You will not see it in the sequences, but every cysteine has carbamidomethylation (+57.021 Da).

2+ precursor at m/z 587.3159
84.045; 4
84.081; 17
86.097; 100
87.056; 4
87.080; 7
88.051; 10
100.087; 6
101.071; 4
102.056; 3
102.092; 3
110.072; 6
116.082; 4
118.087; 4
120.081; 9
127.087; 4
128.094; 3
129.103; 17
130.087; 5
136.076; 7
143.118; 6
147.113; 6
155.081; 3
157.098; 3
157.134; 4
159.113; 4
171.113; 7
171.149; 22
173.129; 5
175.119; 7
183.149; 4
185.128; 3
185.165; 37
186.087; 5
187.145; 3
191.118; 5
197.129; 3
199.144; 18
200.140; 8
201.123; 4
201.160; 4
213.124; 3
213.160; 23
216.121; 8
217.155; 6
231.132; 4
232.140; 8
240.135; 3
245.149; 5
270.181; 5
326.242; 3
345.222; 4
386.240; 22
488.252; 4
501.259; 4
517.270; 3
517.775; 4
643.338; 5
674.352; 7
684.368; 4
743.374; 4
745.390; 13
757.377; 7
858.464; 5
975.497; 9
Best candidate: VVAFNAADPAAK
Confidence: almost certain, 99%
Molecular formula: C53H84N14O16
Bond coverage: 7 of 11
From protein: Alcohol dehydrogenase, iron-dependent (HMP0721_2053, E6MJ68)
Location: 297-308
Residues whose order the peaks leave open: P9-A11
Fragment ions: 171.149 is a2+, 386.240 is y4+, 199.144 is b2+, 129.103 is y1-H2O+, 84.081 is imm(K-NH3), 975.497 is y10+, 120.081 is imm(F), 200.140 is y2-H2O+, 757.377 is y8+, 147.113 is y1+, 270.181 is b3+, 130.087 is y1-NH3+, 643.338 is y7+, 87.056 is imm(N), 201.123 is y2-NH3+, 488.252 is y10++, 501.259 is y5+, 240.135 is internal PAA

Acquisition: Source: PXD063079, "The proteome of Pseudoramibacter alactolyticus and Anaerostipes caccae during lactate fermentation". The study's record names Anaerostipes caccae and Pseudoramibacter alactolyticus. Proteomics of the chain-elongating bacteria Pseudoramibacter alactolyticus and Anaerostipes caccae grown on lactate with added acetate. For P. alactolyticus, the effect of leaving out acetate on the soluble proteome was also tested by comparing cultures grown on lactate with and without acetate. Sample conditions: material: cells; time: mid-exponential phase. Protein cleavage by trypsin. Acquisition details: instrument Q Exactive, fragmentation HCD.